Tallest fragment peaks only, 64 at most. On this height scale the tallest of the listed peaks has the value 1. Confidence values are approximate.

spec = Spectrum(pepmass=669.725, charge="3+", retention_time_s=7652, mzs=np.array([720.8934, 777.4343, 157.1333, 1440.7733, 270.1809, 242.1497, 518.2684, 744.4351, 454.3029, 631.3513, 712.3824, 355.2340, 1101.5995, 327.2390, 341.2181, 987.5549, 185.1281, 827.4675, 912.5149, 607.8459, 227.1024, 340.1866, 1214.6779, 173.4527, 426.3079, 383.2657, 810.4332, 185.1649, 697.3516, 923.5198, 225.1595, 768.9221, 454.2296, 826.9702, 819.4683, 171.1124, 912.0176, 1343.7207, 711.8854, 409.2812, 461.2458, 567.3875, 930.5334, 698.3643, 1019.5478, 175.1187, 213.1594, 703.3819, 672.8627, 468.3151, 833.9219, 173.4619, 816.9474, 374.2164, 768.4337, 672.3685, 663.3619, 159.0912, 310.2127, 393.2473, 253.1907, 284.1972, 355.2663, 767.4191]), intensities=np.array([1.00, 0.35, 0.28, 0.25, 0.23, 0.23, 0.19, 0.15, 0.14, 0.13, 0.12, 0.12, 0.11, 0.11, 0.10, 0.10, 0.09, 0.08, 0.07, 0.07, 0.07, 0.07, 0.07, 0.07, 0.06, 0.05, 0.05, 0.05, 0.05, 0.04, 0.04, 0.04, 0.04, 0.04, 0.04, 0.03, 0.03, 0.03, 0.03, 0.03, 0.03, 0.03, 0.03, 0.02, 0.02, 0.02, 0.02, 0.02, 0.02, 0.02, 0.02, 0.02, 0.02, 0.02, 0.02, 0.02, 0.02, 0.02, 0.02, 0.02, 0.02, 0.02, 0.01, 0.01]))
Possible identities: {"AIGLVIPELNGK[+58.0055]LIGSAQR": "75%"}
Fragment ions: 157.1333 (a2), 171.1124 (int IG), 175.1187 (y1), 185.1281 (b2), 185.1649 (int LV-CO), 213.1594 (int LV), 227.1024 (int PE), 242.1497 (b3), 270.1809 (int GLV), 284.1972 (int IGL), 310.2127 (int VIP), 327.2390 (a4), 340.1866 (int IPE), 355.2340 (b4), 374.2164 (y3), 383.2657 (int IGLV), 426.3079 (a5), 454.2296 (int PELN), 454.3029 (b5), 461.2458 (y4), 518.2684 (y5), 567.3875 (b6), 607.8459 (y11 2+), 631.3513 (y6), 663.3619 (y12-H2O 2+), 672.3685 (y12 2+), 697.3516 (int PELNGK[+58.0055]), 711.8854 (y13-H2O 2+), 712.3824 (y13-NH3 2+), 720.8934 (y13 2+), 744.4351 (y7), 768.4337 (y14-H2O 2+), 768.9221 (y14-NH3 2+), 777.4343 (y14 2+), 826.9702 (y15 2+), 912.0176 (y17 2+), 912.5149 (y8-H2O), 930.5334 (y8), 987.5549 (y9), 1101.5995 (y10), 1214.6779 (y11), 1343.7207 (y12), 1440.7733 (y13)

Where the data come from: Experimental condition: material: cell lysate; treatment: vehicle (DMSO); time: 4 h. Proteolysis was carried out with trypsin. Instrument | Orbitrap Fusion.